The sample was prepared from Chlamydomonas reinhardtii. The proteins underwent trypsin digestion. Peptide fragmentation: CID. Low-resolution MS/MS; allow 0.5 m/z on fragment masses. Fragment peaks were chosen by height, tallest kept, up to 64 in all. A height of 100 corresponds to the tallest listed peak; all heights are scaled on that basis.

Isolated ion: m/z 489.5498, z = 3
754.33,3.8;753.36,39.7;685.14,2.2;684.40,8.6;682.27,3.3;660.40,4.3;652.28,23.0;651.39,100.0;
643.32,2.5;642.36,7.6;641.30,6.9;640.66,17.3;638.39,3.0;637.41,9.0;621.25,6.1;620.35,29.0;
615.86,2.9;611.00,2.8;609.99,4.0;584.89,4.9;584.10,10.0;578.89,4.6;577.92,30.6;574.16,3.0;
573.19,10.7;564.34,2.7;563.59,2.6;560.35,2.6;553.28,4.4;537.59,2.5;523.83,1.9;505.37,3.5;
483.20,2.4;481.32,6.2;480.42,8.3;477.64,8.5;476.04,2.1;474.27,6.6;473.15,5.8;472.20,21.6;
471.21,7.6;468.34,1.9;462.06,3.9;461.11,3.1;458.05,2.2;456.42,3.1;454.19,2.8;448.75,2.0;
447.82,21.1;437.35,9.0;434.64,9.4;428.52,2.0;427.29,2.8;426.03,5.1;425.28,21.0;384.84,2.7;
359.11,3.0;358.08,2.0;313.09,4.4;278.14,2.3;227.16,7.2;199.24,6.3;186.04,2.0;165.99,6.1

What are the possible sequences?
VKDDDSGHHYFF
Confidence in the match: 0.99

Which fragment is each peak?
b11^2 = 651.39; b10^2 = 577.92; y10^2 = 620.35; y7^2 = 447.82; b5 = 573.19; b11^3 = 434.64; y11^2 = 684.40; y1 = 165.99; y2 = 313.09; b6 = 660.40; b5 isotope = 574.16

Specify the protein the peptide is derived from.
Zygote-specific Zys3 like protein (EZY9, A2PZC0), residues 320 to 331.

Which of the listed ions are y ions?
y1, y2, y7, y10 and y11.

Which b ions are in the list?
b5, b6, b10 and b11.

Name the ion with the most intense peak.
m/z 651.39 corresponds to b11^2, i.e. the first 11 residues (VKDDDSGHHYF), charge 2+.